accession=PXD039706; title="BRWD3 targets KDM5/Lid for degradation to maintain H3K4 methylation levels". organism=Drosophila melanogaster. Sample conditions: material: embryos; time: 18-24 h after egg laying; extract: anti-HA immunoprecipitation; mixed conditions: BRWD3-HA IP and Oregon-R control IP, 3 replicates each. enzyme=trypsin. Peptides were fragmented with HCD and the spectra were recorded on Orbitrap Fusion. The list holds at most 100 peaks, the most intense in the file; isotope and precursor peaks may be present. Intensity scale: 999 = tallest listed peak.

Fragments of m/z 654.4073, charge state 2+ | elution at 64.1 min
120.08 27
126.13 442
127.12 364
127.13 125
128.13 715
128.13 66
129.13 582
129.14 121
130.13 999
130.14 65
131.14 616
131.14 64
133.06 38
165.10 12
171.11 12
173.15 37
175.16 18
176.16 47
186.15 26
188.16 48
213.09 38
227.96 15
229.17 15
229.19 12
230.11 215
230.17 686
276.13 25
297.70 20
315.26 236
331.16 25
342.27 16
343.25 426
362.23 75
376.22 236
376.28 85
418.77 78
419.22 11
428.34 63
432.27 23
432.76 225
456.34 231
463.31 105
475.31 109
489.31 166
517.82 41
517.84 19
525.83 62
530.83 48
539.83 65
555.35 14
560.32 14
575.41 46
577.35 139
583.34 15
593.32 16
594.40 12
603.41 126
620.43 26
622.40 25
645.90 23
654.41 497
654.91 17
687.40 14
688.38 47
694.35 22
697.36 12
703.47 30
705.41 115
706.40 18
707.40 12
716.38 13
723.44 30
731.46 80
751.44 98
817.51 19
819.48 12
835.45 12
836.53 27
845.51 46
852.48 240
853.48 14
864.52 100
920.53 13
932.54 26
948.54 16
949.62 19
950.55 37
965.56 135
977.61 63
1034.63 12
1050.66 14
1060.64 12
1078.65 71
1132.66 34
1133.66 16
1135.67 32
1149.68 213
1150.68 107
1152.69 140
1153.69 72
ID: (+229.16)-LIFQNSK(+229.16)
Assignment confidence: near certain, 99%
Modified residues: a TMT 6/10/11-plex tag on the N-terminus and a TMT 6/10/11-plex tag on K7 | Formula: C55[13C]8H104N12[15N]2O15 | Monoisotopic mass: 1306.8015 Da | Matched intensity: 71% | Bond coverage: 6 of 6 | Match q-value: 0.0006 | Protein: BRWD3 (BRWD3, Q9VC96) | Organism: Drosophila melanogaster | Order not fixed by the main ion series: none
Fragment matches: 130.13 [reporter ion]; 128.13 [reporter ion]; 230.17 [cleaved tag]; 131.14 [reporter ion]; 129.13 [reporter ion]; 654.41 [prec++]; 126.13 [reporter ion]; 343.25 [b1]; 127.12 [reporter ion]; 852.48 [y5]; 315.26 [a1]; 456.34 [b2]; 577.35 [y3]; 965.56 [y6]; 603.41 [b3]; 127.13 [reporter ion]; 129.14 [reporter ion]; 705.41 [y4]; 463.31 [y2]; 376.28 [y1]; 731.46 [b4]; 128.13 [reporter ion]; 130.14 [reporter ion]; 131.14 [reporter ion]; 428.34 [a2]; 688.38 [y4-NH3]; 575.41 [a3]; 845.51 [b5]; 703.47 [a4]; 120.08 [F immonium]; 932.54 [b6]; 817.51 [a5]; 654.91 [prec++ isotope]; 948.54 [y6-NH3]; 853.48 [y5 isotope]; 560.32 [y3-NH3]; 687.40 [y4-H2O]; 835.45 [y5-NH3]